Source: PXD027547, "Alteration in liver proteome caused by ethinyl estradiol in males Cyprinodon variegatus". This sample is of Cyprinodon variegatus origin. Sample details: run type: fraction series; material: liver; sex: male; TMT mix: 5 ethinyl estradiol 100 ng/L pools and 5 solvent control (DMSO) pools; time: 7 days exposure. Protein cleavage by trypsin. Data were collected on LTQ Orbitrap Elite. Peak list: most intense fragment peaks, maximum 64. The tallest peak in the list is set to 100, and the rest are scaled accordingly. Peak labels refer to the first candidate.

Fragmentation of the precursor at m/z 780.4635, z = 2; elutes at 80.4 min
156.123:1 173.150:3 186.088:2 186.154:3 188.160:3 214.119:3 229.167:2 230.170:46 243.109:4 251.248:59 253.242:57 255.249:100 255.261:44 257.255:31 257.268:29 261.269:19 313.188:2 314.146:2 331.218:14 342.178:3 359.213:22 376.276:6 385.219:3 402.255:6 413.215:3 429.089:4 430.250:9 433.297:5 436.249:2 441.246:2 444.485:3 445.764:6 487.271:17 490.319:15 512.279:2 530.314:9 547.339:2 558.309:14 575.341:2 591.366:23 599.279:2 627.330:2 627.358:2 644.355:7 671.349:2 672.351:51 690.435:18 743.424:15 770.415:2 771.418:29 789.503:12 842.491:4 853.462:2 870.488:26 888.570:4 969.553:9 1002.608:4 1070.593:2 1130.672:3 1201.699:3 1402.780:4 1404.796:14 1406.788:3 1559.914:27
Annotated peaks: whole tag 230.170 | GAN internal 243.109 | NVV internal 313.188 | AGAN internal 314.146 | a1 331.218 | GANV internal 342.178 | b1 359.213 | y1 376.276 | a2 402.255 | b2 430.250 | y2 433.297 | b3 487.271 | y3 490.319 | a4 530.314 | b4 558.309 | y4 591.366 | a5 644.355 | b5 672.351 | y5 690.435 | a6 743.424 | b6 771.418 | y6 789.503 | a7 842.491 | b7-NH3 853.462 | b7 870.488 | y7 888.570 | b8 969.553 | y8 1002.608 | y10 1130.672 | y11 1201.699 | prec 1559.914
Top candidate: (tmt)-EAGANVVVTGGK(tmt)
Est. probability: 0.99
Modified residues: a TMT 6/10/11-plex tag on the N-terminus and a TMT 6/10/11-plex tag on K12
Calculated mass: 1558.9085 Da
Precursor error: +2.6 ppm
Backbone bonds with an ion: 11 of 11
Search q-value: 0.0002
Residues whose order the peaks leave open: none